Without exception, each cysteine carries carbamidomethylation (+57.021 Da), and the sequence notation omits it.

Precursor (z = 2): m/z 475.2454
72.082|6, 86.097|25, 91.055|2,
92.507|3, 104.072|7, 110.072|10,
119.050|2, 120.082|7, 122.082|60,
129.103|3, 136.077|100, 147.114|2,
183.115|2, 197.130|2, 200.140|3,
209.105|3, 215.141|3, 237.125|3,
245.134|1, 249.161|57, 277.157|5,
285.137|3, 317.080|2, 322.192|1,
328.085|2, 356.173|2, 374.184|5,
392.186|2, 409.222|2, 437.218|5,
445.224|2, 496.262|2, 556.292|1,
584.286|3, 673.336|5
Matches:
#1 YLDLAHFA 75%
#2 another sequence or form 25%
Precursor neutral mass: 948.476 Da
Fragment matches: 86.10 -> imm(L/I); 110.07 -> imm(H); 120.08 -> imm(F); 136.08 -> imm(Y); 209.11 -> int(AH); 237.13 -> y2; 249.16 -> a2; 277.16 -> b2; 285.14 -> int(HF); 322.19 -> int(LAH); 356.17 -> y3-H2O; 374.18 -> y3; 392.19 -> b3; 437.22 -> int(DLAH); 445.22 -> y4; 673.34 -> y6

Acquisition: The study's record names Ixodes scapularis and Oryctolagus cuniculus. The study identifies proteins forming the inner core layer of Ixodes scapularis attachment cement, aiming to find targets whose disruption would prevent tick feeding. Cement was isolated by laser-capture microdissection from cryosections of rabbit skin biopsies at sites where adult female ticks had been attached for 6 h or 24 h, and proteins were identified by LC-MS/MS, with unfed tick mouthparts used for comparison. The sample: extract: urea protein extract, trypsin digest. Digestion protease: trypsin. Acquisition instrument: Q Exactive HF.